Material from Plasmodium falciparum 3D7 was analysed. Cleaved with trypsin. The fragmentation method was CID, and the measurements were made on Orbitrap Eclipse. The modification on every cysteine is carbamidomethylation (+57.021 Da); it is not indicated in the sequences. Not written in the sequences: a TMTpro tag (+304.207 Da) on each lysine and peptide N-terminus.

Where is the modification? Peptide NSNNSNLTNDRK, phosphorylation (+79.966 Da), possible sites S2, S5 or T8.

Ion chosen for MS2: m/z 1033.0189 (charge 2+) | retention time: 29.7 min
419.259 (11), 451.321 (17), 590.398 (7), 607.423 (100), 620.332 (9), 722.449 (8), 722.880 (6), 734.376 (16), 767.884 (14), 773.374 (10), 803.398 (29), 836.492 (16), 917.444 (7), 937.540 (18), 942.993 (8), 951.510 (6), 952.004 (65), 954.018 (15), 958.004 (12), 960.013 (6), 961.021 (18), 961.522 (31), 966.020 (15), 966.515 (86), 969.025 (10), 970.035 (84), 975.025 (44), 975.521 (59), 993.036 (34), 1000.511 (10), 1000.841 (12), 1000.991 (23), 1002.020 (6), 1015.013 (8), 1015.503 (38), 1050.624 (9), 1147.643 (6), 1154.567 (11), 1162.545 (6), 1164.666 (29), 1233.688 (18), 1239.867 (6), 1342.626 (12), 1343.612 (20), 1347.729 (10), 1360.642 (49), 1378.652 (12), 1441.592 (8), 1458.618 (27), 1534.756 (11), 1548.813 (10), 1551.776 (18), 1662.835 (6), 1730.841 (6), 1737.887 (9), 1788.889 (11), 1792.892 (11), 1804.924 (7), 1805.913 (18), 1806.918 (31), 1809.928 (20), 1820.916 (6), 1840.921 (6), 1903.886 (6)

NSNNS(ph)NLTNDRK, modified at S5. S5, not S2, is consistent with b3 at 620.332 and b4 at 734.376. y5 at 937.540, y6 at 1050.624 and y7 at 1164.666 will fit S5 but will not fit T8.

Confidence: very high
Assignments: 419.259 -> b1; 451.321 -> y1; 590.398 -> y2-NH3; 607.423 -> y2; 620.332 -> b3; 722.449 -> y3; 734.376 -> b4; 803.398 -> b5-H3PO4; 836.492 -> y4; 917.444 -> b6-H3PO4; 937.540 -> y5; 1050.624 -> y6; 1147.643 -> y7-NH3; 1164.666 -> y7; 1233.688 -> y8-H3PO4; 1347.729 -> y9-H3PO4; 1360.642 -> b10-H3PO4; 1441.592 -> b10-NH3; 1458.618 -> b10; 1548.813 -> y11-H3PO4